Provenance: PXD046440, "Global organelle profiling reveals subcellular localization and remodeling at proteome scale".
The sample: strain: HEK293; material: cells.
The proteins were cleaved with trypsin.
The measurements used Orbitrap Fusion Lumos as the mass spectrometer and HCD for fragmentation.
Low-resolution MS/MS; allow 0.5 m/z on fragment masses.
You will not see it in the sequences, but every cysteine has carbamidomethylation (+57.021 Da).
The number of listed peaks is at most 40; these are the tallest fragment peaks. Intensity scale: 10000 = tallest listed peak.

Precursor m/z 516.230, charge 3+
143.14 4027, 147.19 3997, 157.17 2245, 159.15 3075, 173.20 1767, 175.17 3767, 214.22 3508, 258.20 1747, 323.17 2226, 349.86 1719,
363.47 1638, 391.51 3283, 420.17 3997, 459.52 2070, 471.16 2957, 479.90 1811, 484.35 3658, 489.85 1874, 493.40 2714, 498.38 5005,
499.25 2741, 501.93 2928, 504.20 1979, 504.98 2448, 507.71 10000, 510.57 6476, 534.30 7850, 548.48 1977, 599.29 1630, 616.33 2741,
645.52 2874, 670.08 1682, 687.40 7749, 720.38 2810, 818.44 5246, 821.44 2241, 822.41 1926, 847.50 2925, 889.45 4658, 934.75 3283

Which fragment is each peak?
y1+ +R = 175.17, y4+ +GTS = 420.17, y5+ +N = 534.30, y6+ +W = 720.38, y7+ +T = 821.44, y8++ +H = 479.90, y9++ +H = 548.48, y11++ +NE = 670.08, b3+ +[-17.0265]-QPN = 323.17, b8++ = 507.71, y1-H2O+ = 157.17, b8-H2O++ = 498.38, y3+ or b6++ = 363.47, prec-H2O+++ = 510.57, immonium W = 159.15

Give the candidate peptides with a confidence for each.
[-17.0265]-QPNEHHTWNGTSR
Confidence: 99%

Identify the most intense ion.
The peak at m/z 507.71 belongs to b8++, i.e. the first 8 residues (QPNEHHTW), charge 2+.